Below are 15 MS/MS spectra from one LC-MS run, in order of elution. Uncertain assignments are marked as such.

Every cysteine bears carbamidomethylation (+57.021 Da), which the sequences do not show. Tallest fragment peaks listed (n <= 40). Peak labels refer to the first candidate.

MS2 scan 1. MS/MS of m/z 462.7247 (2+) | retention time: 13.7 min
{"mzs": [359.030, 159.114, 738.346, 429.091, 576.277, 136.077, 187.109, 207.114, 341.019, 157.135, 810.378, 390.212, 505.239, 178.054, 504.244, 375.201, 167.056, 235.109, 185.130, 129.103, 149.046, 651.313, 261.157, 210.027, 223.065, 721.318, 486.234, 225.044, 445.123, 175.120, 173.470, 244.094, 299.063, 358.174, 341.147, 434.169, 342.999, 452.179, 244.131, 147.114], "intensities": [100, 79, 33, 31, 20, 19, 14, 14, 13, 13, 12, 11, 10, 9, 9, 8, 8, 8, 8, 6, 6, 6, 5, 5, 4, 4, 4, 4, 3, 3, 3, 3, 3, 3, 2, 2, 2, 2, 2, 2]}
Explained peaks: 147.114 = y(1) +K, 261.157 = y(2) +N, 375.201 = y(3) +N, 504.244 = y(4) +E, 651.313 = y(5) +F, 738.346 = y(6) +S, 187.109 = b(2) +SV, 129.103 = y(1)-H2O, 244.131 = y(2)-NH3, 358.174 = y(3)-NH3, 486.234 = y(4)-H2O, 721.318 = y(6)-NH3, 159.114 = a(2)
Leading candidate: SVSFENNK, very high
Mods: none
Molecular formula: C39H61N11O15
Calculated mass: 923.4349 Da
Share of listed intensity explained: 36%
Likely co-fragmented peptide: LAYADQSR (2+), giving 175.120 = y(1), 185.130 = b(2), 390.212 = y(3), 505.239 = y(4), 576.277 = y(5), 810.378 = y(7)

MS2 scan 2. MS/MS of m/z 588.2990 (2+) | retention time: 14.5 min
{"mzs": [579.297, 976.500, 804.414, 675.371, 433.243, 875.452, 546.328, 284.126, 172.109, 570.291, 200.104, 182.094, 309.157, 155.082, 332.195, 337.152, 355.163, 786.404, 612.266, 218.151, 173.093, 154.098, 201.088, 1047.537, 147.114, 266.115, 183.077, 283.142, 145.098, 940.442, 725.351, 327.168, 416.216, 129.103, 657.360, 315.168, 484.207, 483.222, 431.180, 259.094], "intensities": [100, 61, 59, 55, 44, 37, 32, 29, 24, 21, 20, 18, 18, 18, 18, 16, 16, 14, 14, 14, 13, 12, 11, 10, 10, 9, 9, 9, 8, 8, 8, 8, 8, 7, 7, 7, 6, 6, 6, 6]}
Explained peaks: 147.114 = y(1) +K, 218.151 = y(2) +A, 332.195 = y(3) +N, 433.243 = y(4) +T, 546.328 = y(5) +I, 675.371 = y(6) +E, 804.414 = y(7) +E, 875.452 = y(8) +A, 976.500 = y(9) +T, 1047.537 = y(10) +A, 200.104 = b(2) +QA, 129.103 = y(1)-H2O, 315.168 = y(3)-NH3, 416.216 = y(4)-NH3, 657.360 = y(6)-H2O, 786.404 = y(7)-H2O, 182.094 = b(2)-H2O, 183.077 = b(2)-NH3, 283.142 = b(3)-H2O, 284.126 = b(3)-NH3, 355.163 = b(4)-NH3, 483.222 = b(5)-H2O, 484.207 = b(5)-NH3, 612.266 = b(6)-H2O, 725.351 = b(7)-H2O, 940.442 = b(9)-H2O, 172.109 = a(2), 579.297 = prec-H2O++, 145.098 = internal AT-CO, 155.082 = internal AT-H2O, 173.093 = internal AT, 201.088 = internal AE, 259.094 = internal EE, 431.180 = internal TAEE
Leading candidate: QATAEEITNAK, very high
Mods: none
Molecular formula: C48H82N14O20
Calculated mass: 1174.5830 Da
Share of listed intensity explained: 89%

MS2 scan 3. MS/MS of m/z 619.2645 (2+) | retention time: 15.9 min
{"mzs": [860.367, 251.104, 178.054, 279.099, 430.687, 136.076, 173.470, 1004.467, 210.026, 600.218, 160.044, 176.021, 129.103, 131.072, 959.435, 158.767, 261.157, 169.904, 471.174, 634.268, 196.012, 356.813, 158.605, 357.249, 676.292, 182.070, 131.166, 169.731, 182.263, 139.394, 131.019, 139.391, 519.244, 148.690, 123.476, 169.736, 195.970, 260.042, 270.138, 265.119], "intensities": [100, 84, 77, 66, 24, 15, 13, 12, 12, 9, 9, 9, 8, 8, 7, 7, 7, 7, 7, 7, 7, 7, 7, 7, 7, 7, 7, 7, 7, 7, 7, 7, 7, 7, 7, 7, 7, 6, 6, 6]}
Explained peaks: 261.157 = y(2) +NK, 519.244 = y(4) +EE, 634.268 = y(5) +D, 860.367 = y(7) +PE, 430.687 = y(7)++, 959.435 = y(8) +V, 279.099 = b(2) +DY, 129.103 = y(1)-H2O, 251.104 = a(2), 471.174 = internal PEDE, 600.218 = internal PEDEE, 136.076 = Imm-Y
Leading candidate: DYVPEDEENK, very high
Mods: none
Molecular formula: C52H76N12O23
Calculated mass: 1236.5146 Da
Share of listed intensity explained: 55%

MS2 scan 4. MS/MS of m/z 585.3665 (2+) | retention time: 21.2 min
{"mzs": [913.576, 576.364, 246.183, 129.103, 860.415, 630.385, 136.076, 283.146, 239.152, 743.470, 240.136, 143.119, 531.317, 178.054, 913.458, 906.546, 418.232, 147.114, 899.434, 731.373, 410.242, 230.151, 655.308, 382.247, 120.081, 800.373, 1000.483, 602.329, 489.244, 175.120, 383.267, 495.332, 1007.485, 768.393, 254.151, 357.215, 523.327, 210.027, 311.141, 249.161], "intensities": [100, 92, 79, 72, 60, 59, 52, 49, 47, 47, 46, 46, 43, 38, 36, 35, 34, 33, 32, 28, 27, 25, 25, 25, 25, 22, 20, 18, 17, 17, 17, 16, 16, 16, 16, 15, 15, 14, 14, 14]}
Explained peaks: 147.114 = y(1) +K, 246.183 = y(2) +V, 418.232 = y(4) +GD, 531.317 = y(5) +I, 630.385 = y(6) +V, 743.470 = y(7) +I, 913.576 = y(9) +GL, 129.103 = y(1)-H2O, 239.152 = b(2)-H2O, 240.136 = b(2)-NH3, 410.242 = b(4)-NH3, 523.327 = b(5)-NH3, 906.546 = b(9)-H2O, 576.364 = prec-H2O++, 383.267 = internal GLIV
Leading candidate: QKGLIVIGDVK, very high
Mods: none
Molecular formula: C53H96N14O15
Calculated mass: 1168.7180 Da
Share of listed intensity explained: 53%

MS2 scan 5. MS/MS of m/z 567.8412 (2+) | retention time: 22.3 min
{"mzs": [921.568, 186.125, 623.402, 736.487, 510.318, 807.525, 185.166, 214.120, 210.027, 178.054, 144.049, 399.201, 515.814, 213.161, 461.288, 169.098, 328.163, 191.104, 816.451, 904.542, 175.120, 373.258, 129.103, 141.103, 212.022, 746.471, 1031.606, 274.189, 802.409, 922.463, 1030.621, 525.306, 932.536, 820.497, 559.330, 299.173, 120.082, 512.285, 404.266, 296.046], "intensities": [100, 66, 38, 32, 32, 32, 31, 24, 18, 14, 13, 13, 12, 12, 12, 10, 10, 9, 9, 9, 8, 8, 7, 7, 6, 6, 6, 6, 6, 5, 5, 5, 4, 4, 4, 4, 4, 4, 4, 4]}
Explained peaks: 175.120 = y(1) +R, 274.189 = y(2) +V, 373.258 = y(3) +V, 510.318 = y(4) +H, 623.402 = y(5) +L, 736.487 = y(6) +L, 807.525 = y(7) +A, 404.266 = y(7)++, 921.568 = y(8) +N, 461.288 = y(8)++, 214.120 = b(2) +NV, 328.163 = b(3) +N, 399.201 = b(4) +A, 512.285 = b(5) +L, 904.542 = y(8)-NH3, 186.125 = a(2), 559.330 = prec-NH3++, 299.173 = internal NAL
Leading candidate: NVNALLHVVR, very high
Mods: none
Molecular formula: C50H87N17O13
Calculated mass: 1133.6669 Da
Share of listed intensity explained: 67%

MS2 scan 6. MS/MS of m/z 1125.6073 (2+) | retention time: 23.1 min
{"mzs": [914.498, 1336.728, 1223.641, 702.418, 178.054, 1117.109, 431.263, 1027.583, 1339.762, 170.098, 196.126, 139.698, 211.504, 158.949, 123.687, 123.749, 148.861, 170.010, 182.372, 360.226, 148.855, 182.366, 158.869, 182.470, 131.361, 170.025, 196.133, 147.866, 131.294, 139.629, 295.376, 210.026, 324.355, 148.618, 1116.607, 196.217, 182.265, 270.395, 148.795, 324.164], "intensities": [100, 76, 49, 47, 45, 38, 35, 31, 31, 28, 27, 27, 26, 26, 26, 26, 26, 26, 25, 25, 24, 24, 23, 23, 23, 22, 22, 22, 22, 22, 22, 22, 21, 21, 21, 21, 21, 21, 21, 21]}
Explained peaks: 360.226 = y(3) +NVK, 431.263 = y(4) +A, 702.418 = y(7) +GTI, 914.498 = y(9) +PD, 1027.583 = y(10) +L, 1339.762 = y(14), 1223.641 = b(13), 1336.728 = b(14) +L, 1116.607 = prec-H2O++, 1117.109 = prec-NH3++
Leading candidate: ISVQTGTSHGGVVLPDGTIANVK, high
Mods: none
Molecular formula: C97H164N28O33
Calculated mass: 2249.2016 Da
Share of listed intensity explained: 38%

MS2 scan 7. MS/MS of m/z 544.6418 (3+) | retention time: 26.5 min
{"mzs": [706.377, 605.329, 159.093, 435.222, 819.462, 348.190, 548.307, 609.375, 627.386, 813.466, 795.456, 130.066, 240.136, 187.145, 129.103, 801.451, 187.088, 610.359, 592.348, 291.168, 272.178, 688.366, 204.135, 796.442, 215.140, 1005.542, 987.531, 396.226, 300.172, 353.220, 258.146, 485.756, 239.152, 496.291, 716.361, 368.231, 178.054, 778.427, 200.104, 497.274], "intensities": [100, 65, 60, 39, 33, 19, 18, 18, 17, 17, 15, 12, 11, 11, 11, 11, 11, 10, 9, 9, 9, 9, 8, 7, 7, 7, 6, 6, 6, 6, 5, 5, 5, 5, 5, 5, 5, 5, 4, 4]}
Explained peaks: 204.135 = y(2) +GK, 291.168 = y(3) +S, 348.190 = y(4) +G, 435.222 = y(5) +S, 548.307 = y(6) +L, 605.329 = y(7) +G, 706.377 = y(8) +T, 819.462 = y(9) +L, 1005.542 = y(10) +W, 627.386 = b(6), 813.466 = b(7) +W, 129.103 = y(1)-H2O, 688.366 = y(8)-H2O, 801.451 = y(9)-H2O, 987.531 = y(10)-H2O, 239.152 = b(2)-H2O, 240.136 = b(2)-NH3, 396.226 = b(4)-NH3, 496.291 = b(5)-H2O, 497.274 = b(5)-NH3, 609.375 = b(6)-H2O, 610.359 = b(6)-NH3, 795.456 = b(7)-H2O, 796.442 = b(7)-NH3, 187.145 = internal TI-CO, 215.140 = internal TI, 258.146 = internal GVT, 272.178 = internal IW-CO, 300.172 = internal IW, 159.093 = Imm-W
Leading candidate: QKGVTIWLTGLSGSGK, very high
Mods: none
Molecular formula: C73H122N20O22
Calculated mass: 1630.9043 Da
Share of listed intensity explained: 89%

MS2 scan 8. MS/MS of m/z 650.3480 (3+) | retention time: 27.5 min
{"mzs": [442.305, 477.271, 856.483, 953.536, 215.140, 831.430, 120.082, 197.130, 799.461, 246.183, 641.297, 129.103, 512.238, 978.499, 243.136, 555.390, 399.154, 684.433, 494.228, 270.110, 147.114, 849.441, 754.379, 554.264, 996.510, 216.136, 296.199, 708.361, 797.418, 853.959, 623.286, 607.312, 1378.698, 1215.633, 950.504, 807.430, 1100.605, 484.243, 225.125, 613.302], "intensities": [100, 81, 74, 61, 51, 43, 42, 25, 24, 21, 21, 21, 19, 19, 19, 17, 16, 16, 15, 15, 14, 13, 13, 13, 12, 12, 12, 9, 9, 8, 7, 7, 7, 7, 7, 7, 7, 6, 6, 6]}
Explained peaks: 147.114 = y(1) +K, 246.183 = y(2) +V, 442.305 = y(4) +PV, 555.390 = y(5) +I, 684.433 = y(6) +E, 799.461 = y(7) +D, 856.483 = y(8) +G, 953.536 = y(9) +P, 477.271 = y(9)++, 1100.605 = y(10) +F, 1215.633 = y(11) +D, 1378.698 = y(12) +Y, 797.418 = y(14)++ +SK, 853.959 = y(15)++ +L, 243.136 = b(2) +EL, 849.441 = b(7), 996.510 = b(8) +F, 754.379 = b(13)++, 129.103 = y(1)-H2O, 225.125 = b(2)-H2O, 831.430 = b(7)-H2O, 978.499 = b(8)-H2O, 215.140 = a(2), 197.130 = internal PV, 216.136 = internal SK, 270.110 = internal PGD, 296.199 = internal PVV, 399.154 = internal PGDE, 494.228 = internal SKYD, 512.238 = internal PGDEI, 554.264 = internal KYDF, 120.082 = Imm-F
Leading candidate: ELLSKYDFPGDEIPVVK, very high
Mods: none
Molecular formula: C91H141N19O28
Calculated mass: 1948.0193 Da
Share of listed intensity explained: 92%

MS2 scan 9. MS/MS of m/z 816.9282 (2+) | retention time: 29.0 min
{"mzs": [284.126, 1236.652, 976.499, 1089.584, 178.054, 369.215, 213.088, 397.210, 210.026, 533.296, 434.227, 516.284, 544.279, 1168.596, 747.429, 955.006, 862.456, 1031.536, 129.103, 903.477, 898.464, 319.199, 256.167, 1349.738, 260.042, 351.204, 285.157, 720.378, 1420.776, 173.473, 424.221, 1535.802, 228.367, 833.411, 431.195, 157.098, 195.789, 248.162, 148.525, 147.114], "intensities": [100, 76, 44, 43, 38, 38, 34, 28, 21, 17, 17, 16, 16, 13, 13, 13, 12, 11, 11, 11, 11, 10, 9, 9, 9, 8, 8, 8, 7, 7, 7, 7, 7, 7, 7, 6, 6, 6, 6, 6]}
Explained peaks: 147.114 = y(1) +K, 248.162 = y(2) +T, 319.199 = y(3) +A, 434.227 = y(4) +D, 533.296 = y(5) +V, 747.429 = y(7) +TI, 862.456 = y(8) +D, 976.499 = y(9) +N, 1089.584 = y(10) +L, 1236.652 = y(11) +F, 1349.738 = y(12) +I, 1420.776 = y(13) +A, 1535.802 = y(14) +D, 213.088 = b(2) +PD, 284.126 = b(3) +A, 397.210 = b(4) +I, 544.279 = b(5) +F, 129.103 = y(1)-H2O, 369.215 = a(4), 516.284 = a(5)
Leading candidate: PDAIFLNDTIVDATK, very high
Mods: none
Molecular formula: C73H117N17O25
Calculated mass: 1631.8407 Da
Share of listed intensity explained: 70%

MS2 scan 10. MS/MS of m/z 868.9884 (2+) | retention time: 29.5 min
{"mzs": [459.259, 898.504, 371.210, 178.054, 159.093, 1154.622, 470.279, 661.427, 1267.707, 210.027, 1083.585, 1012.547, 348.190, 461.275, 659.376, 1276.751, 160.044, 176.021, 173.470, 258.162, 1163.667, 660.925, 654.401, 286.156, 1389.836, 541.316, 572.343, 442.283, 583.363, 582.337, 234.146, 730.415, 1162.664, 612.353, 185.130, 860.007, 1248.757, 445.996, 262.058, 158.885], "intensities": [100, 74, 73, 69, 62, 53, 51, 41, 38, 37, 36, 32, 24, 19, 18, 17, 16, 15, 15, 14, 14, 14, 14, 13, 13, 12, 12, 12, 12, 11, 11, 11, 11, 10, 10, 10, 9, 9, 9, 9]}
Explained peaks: 459.259 = y(4), 572.343 = y(5) +L, 659.376 = y(6) +S, 730.415 = y(7) +A, 898.504 = y(9) +PA, 1012.547 = y(10) +N, 1083.585 = y(11) +A, 1154.622 = y(12) +A, 1267.707 = y(13) +I, 185.130 = b(2) +AL, 371.210 = b(3) +W, 470.279 = b(4) +V, 583.363 = b(5) +I, 654.401 = b(6) +A, 442.283 = a(4), 258.162 = internal WV-CO, 286.156 = internal WV, 159.093 = Imm-W
Leading candidate: ALWVIAANPAASLPNTK, very high
Mods: none
Molecular formula: C80H129N21O22
Calculated mass: 1735.9621 Da
Share of listed intensity explained: 62%

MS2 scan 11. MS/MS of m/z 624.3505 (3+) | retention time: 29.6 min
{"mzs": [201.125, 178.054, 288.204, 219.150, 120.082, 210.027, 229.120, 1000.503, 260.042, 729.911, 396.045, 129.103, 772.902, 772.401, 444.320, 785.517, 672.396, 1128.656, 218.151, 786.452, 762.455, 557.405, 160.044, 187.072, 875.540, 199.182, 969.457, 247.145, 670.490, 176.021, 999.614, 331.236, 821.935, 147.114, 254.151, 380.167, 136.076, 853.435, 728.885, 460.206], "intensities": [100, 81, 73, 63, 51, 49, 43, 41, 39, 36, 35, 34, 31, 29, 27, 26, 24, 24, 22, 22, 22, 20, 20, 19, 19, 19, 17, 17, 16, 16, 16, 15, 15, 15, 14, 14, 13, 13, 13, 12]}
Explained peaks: 147.114 = y(1) +K, 218.151 = y(2) +A, 331.236 = y(3) +L, 444.320 = y(4) +L, 557.405 = y(5) +I, 670.490 = y(6) +L, 785.517 = y(7) +D, 999.614 = y(9) +DV, 1128.656 = y(10) +E, 672.396 = y(12)++ +SK, 729.911 = y(13)++ +D, 786.452 = y(14)++ +I, 187.072 = b(2) +EG, 129.103 = y(1)-H2O, 201.125 = y(2)-NH3, 969.457 = b(9)-H2O, 460.206 = internal DSKE
Leading candidate: EGIIDSKEDVDLILLAK, very high
Mods: none
Molecular formula: C83H143N19O29
Calculated mass: 1870.0299 Da
Share of listed intensity explained: 38%

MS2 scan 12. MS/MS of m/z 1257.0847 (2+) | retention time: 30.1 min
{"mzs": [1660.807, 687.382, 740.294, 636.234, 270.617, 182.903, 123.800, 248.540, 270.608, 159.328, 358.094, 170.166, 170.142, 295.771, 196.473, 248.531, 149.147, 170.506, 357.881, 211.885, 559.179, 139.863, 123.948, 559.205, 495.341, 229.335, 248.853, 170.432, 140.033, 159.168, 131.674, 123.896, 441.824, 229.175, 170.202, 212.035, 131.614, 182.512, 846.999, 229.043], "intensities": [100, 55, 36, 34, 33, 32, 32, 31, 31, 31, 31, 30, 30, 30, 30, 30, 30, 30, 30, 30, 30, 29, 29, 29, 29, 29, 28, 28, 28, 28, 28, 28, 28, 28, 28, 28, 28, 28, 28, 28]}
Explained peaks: 687.382 = y(6), 1660.807 = y(14), 740.294 = b(6), 559.205 = b(5)-H2O
Leading candidate: SPDYNYLPCPDDIYISPSQIR, low

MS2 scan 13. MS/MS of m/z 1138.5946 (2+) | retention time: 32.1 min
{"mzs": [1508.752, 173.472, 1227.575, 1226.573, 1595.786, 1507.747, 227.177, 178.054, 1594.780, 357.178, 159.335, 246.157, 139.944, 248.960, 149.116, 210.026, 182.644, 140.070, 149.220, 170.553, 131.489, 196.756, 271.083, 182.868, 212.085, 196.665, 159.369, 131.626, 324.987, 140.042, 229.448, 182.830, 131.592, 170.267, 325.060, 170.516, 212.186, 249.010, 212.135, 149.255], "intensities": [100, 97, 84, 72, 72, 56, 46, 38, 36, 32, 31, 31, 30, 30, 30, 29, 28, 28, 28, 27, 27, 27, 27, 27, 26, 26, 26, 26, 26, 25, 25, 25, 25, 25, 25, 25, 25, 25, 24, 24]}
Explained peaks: 246.157 = y(2) +AR, 1226.573 = y(10), 1507.747 = y(13) +PLA, 1594.780 = y(14) +S, 227.177 = b(2) +II, 1227.575 = y(10) 13C, 1508.752 = y(13) 13C
Leading candidate: IIIENVSPLAPTEVYFEDAR, high
Mods: none
Molecular formula: C104H162N24O33
Calculated mass: 2275.1736 Da
Share of listed intensity explained: 30%

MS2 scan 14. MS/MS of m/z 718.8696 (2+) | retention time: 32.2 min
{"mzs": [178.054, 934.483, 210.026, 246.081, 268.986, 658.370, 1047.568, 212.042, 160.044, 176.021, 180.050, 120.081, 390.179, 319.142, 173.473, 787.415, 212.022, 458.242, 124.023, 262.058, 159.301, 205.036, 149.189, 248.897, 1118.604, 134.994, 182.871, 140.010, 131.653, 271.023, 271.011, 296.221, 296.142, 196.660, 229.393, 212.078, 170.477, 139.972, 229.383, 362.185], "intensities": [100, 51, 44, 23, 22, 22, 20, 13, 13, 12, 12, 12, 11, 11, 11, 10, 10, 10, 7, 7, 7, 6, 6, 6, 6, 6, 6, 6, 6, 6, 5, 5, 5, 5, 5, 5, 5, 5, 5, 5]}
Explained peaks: 658.370 = y(5), 787.415 = y(6) +E, 934.483 = y(7) +F, 1047.568 = y(8) +I, 1118.604 = y(9) +A, 319.142 = b(3) +FGN, 390.179 = b(4) +A, 362.185 = a(4), 120.081 = Imm-F
Leading candidate: FGNAIFEPLWSR, high
Mods: none
Molecular formula: C69H97N17O17
Calculated mass: 1435.7248 Da
Share of listed intensity explained: 28%

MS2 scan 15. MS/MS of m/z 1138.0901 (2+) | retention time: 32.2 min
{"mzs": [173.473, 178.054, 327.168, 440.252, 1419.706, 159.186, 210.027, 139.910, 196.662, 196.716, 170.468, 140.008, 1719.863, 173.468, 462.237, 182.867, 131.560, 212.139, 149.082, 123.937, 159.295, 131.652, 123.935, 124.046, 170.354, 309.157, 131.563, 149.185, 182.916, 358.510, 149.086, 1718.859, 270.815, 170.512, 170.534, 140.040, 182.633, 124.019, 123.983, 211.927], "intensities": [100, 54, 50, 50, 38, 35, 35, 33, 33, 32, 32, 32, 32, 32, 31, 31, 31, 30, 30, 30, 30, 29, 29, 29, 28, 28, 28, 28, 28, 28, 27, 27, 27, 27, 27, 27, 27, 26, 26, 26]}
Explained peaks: 462.237 = y(3) +WEK, 1419.706 = y(11), 1718.859 = y(14) +AEV, 327.168 = b(4)-H2O, 440.252 = b(5)-H2O, 1719.863 = y(14) 13C
Leading candidate: GVTSIVAEVTELDEKEIWEK, low

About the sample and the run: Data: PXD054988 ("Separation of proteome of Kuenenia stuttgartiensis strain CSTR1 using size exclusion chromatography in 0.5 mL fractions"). Material from Candidatus Kuenenia stuttgartensis was analysed. Sample details: run type: fraction series; strain: CSTR1; material: cell extract; extract: size exclusion fraction F18 (0.5 mL); fraction: F18. Cleaved with trypsin. Setup: Orbitrap Fusion, HCD.